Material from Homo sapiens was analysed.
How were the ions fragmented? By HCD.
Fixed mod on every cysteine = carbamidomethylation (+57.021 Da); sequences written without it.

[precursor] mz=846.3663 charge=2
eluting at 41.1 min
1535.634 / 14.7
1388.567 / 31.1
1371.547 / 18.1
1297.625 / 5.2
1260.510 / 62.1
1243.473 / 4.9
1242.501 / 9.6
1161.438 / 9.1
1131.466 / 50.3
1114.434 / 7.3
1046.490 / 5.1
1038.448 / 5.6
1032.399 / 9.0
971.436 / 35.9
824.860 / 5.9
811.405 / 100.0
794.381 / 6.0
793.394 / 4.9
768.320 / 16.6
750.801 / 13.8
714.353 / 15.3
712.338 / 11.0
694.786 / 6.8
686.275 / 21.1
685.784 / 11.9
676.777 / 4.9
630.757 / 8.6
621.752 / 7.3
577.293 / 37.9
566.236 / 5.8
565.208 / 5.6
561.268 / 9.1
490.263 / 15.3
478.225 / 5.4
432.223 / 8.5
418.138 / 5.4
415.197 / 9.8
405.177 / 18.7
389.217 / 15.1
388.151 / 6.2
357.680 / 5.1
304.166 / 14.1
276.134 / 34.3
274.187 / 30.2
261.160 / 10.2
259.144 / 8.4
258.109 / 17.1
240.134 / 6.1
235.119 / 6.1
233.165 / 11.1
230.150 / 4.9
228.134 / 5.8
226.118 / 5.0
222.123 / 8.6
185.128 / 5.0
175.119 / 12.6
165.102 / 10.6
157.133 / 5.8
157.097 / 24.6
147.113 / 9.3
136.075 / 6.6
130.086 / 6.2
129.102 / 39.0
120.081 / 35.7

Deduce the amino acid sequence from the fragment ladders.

At charge 2+, a precursor m/z of 846.3663 gives a neutral mass of 1690.718 Da.

The y series is read from the C-terminus and starts from water plus a proton (19.018):
y2 274.187: +255.169 = perhaps R + V (order unknown)
y3 389.217: +115.030 = D
y4 490.263: +101.046 = T
y5 577.293: +87.030 = S
y6 714.353: +137.060 = H
y7 811.405: +97.052 = P
y8 971.436: +160.031 = C(+57.02)
y9 1131.466: +160.030 = C(+57.02)
y10 1260.510: +129.044 = E
y11 1388.567: +128.057 = Q
y12 1535.634: +147.067 = F
MH+ minus the last y ion: 156.09 = perhaps R, or G + V (order unknown)

b series, N-terminal residue first, counted from a proton (1.007):
b? 157.097: +156.090 = perhaps R, or G + V (order unknown)
b? 304.166: +147.069 = F
b? 432.223: +128.057 = Q
b? 561.268: +129.045 = E

So far the sequence reads <gap 156.090>FQECCPHSTD<gap 255.169>, with masses in place of the unread parts.

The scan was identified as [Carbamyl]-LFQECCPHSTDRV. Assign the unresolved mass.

[Carbamyl]-L accounts for the 156.090 gap (calc. 156.090).
RV accounts for the 255.169 gap (calc. 255.170).
The whole peptide comes to 1690.719 Da, against 1690.718 measured.

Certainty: 99%
Peak labels: imm(F) at 120.081 | a1 at 129.102 | b1 at 157.097 | int(PH) at 235.119 | int(QE) at 258.109 | y2 at 274.187 | int(FQ) at 276.134 | b2 at 304.166 | y6++ at 357.680 | y3 at 389.217 | int(FQE) at 405.177 | b3-NH3 at 415.197 | int(QEC) at 418.138 | b3 at 432.223 | y4 at 490.263 | b4 at 561.268 | int(FQEC) at 565.208 | y9++ at 566.236 | y5 at 577.293 | y10-H2O++ at 621.752 | y10++ at 630.757 | y11-H2O++ at 685.784 | y11-NH3++ at 686.275 | y11++ at 694.786 | y6 at 714.353 | y12++ at 768.320 | y7-H2O at 793.394 | y7-NH3 at 794.381 | y7 at 811.405 | y8 at 971.436 | y9-NH3 at 1114.434 | y9 at 1131.466 | y10-H2O at 1242.501 | y10-NH3 at 1243.473 | y10 at 1260.510 | y11-NH3 at 1371.547 | y11 at 1388.567 | y12 at 1535.634